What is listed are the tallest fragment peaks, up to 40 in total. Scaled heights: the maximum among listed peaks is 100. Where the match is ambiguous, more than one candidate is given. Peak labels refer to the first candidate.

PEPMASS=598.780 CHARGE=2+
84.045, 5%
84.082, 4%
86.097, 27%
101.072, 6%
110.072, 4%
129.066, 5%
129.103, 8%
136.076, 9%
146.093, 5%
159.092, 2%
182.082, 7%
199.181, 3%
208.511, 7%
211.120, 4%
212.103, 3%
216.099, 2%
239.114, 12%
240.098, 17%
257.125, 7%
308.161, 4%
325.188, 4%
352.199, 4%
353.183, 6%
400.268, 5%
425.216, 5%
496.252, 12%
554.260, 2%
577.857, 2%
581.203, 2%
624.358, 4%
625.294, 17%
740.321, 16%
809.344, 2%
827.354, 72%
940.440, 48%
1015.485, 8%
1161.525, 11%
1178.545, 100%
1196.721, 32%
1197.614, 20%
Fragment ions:
- 182.082: y1 +Y
- 425.216: y3 +SR
- 496.252: y4 +A
- 625.294: y5 +E
- 740.321: y6 +D
- 827.354: y7 +S
- 940.440: y8 +I
- 257.125: b2 +QQ
- 1015.485: b9
- 809.344: y7-18
- 239.114: b2-18
- 240.098: b2-17
- 352.199: b3-18
- 353.183: b3-17
- 554.260: b5-18
- 101.072: a1
- 84.045: imm E-18
- 86.097: imm L/I
- 136.076: imm Y
Assignment: QQISDEASRY
Match probability: 0.99
PTMs: none
Chemical formula: C49H77N15O20
Calculated monoisotopic mass: 1195.5469 Da
Intensity explained: 55%
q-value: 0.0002
Protein: Ubiquitin carboxyl-terminal hydrolase 9X (USP9X, Q93008)
Protein positions: 1223-1232
Protein's organism: Homo sapiens
Observed mass: 1195.545 Da
Residues whose order the peaks leave open: S8-R9

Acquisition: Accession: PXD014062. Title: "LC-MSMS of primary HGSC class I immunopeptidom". Sample species: Homo sapiens. Conditions of this sample: material: ovarian tumor tissue; clinical group: high-grade serous ovarian carcinoma; extract: MHC class I immunoprecipitated peptides (W6/32). Was there a digestion step? No, the peptides were measured without protease treatment. Analysis was carried out on Q Exactive HF.